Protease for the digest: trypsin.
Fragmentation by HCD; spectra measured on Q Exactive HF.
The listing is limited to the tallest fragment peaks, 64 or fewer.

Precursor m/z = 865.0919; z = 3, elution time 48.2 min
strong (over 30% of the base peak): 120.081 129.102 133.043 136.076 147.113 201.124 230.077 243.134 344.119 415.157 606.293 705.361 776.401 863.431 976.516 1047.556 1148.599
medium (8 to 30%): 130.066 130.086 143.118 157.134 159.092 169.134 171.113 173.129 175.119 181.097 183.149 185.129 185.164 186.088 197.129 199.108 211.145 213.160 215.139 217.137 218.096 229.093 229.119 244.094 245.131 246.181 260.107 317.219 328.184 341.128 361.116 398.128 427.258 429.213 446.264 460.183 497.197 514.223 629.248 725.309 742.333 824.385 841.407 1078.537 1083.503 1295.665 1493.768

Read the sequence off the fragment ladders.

Precursor m/z 865.0919, charge 3+, neutral mass 2592.254 Da.

y-ion ladder, read starting at the C-terminus, from H2O plus a proton (19.018):
y1 147.113: +128.095 = K
y2 246.181: +99.068 = V
y3 317.219: +71.038 = A
y4 446.264: +129.045 = E
y5 606.293: +160.029 = C(+57.02)
y6 705.361: +99.068 = V
y7 776.401: +71.040 = A
y8 863.431: +87.030 = S
y9 976.516: +113.085 = L/I
y10 1047.556: +71.040 = A
y11 1148.599: +101.043 = T
y12 1295.665: +147.066 = F
y14 1493.768: +198.103 = maybe P + T; order not shown
Going from the last y ion to the whole peptide (MH+): 1099.49 = an unassigned stretch

The b series is read from the N-terminus and starts from a proton (1.007):
b2 230.077: +229.070 = maybe D + N; order not shown
b3 344.119: +114.042 = N
b4 415.157: +71.038 = A
b5 514.223: +99.066 = V
b6 629.248: +115.025 = D
b7 742.333: +113.085 = L/I
b8 841.407: +99.074 = V

Joining the ladders at b 841.407 and y 1493.768: 259.09 = maybe C(+57.02) + V, or M + Q; order not shown

Result: [gap 229.070]NAVDLV[gap 259.09][gap 198.103]FTALSAVC[Carbamidomethyl]EAVK, incomplete where a mass is shown. L is written for L/I.

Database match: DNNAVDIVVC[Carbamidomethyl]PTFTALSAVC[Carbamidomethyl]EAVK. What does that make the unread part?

229.070 Da is DN, whose residues add up to 229.070.
259.09 Da is VC[Carbamidomethyl], whose residues add up to 259.099.
198.103 Da is PT, whose residues add up to 198.100.
The whole peptide comes to 2592.256 Da, against 2592.254 measured.

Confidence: 99%
Labelled peaks: y(1) 147.11 | y(2) 246.18 | y(3) 317.22 | y(4) 446.26 | y(5) 606.29 | y(6) 705.36 | y(7) 776.40 | y(8) 863.43 | y(9) 976.52 | y(10) 1047.56 | y(11) 1148.60 | y(12) 1295.67 | y(14) 1493.77 | b(2) 230.08 | b(3) 344.12 | b(4) 415.16 | b(5) 514.22 | b(6) 629.25 | b(7) 742.33 | b(8) 841.41 | y(1)-H2O 129.10 | y(1)-NH3 130.09 | b(4)-NH3 398.13 | b(5)-NH3 497.20 | b(7)-NH3 725.31 | b(8)-NH3 824.39 | int(AV-CO) 143.12 | int(AL-CO) 157.13 | int(AV) 171.11 | int(LS-CO) 173.13 | int(PT-H2O) 181.10 | int(AL) 185.13 | int(IV-CO) 185.16 | int(NA) 186.09 | int(PT) 199.11 | int(LS) 201.12 | int(IV) 213.16 | int(NN) 229.09 | int(DI) 229.12 | int(VC[Carbamidomethyl]) 260.11 | int(VDI) 328.18 | int(C[Carbamidomethyl]EA) 361.12 | int(VDIV) 427.26 | Imm-F 120.08 | Imm-C(cam) 133.04